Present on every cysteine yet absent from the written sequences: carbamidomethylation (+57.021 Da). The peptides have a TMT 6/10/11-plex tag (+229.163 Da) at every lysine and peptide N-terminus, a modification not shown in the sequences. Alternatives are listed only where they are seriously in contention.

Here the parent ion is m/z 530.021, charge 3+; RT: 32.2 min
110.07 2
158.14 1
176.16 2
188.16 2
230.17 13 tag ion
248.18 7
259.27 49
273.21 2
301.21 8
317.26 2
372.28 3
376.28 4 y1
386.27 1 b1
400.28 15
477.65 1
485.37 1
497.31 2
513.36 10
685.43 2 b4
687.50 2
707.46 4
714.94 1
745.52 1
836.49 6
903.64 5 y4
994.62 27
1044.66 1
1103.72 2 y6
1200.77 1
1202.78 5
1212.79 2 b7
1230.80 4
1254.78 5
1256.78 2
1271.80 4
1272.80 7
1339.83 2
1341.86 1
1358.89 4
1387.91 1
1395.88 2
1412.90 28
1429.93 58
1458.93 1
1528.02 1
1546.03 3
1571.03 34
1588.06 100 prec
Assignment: RVAEGLKK
Confidence: probable
PTMs: only the fixed ones
Monoisotopic mass: 1587.0440 Da
Explained intensity: 29%
Species: Bacillus subtilis
Neutral mass: 1587.041 Da
Order not shown by the fragments: A3-E4, G5-K7

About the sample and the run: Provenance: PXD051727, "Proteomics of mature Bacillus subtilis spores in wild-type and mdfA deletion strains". Sample from Bacillus subtilis PY79. Recorded for this sample: strain: PY79; material: mature spores; extract: high pH reversed-phase peptide fraction; fraction: 7. The proteins had been digested by trypsin. The instrument used was Orbitrap Fusion.